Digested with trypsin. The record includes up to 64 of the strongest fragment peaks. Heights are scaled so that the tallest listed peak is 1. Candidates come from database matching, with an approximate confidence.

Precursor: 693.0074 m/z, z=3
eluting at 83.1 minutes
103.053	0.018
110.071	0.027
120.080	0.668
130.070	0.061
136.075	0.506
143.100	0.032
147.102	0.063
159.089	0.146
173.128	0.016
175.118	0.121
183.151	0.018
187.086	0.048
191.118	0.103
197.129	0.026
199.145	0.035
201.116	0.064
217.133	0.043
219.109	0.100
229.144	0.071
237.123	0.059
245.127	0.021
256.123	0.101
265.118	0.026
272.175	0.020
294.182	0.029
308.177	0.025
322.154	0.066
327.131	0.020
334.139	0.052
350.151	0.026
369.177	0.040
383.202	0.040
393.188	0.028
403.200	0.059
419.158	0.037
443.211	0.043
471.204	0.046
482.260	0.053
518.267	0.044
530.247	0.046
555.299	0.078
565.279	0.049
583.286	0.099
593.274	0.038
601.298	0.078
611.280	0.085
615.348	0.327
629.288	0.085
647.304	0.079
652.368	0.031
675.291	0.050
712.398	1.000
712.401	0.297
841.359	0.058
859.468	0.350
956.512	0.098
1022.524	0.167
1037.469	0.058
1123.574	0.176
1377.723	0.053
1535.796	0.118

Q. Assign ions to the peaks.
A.
immonium F	120.080
immonium Y	136.075
immonium W	159.089
y1	175.118
a2	191.118
int FP-CO	217.133
b2	219.109
int TY-CO	237.123
int FP	245.127
int TY	265.118
y5^2	308.177
int YW-CO	322.154
b3	334.139
int YW	350.151
y5	615.348
y6	712.398
b7	841.359
y7	859.468
y8	1022.524
b9-H2O	1037.469
y9	1123.574

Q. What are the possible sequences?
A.
  FADASYWLTYFPPLTER (confidence 0.99)

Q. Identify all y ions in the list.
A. y1, y5, y6, y7, y8 and y9.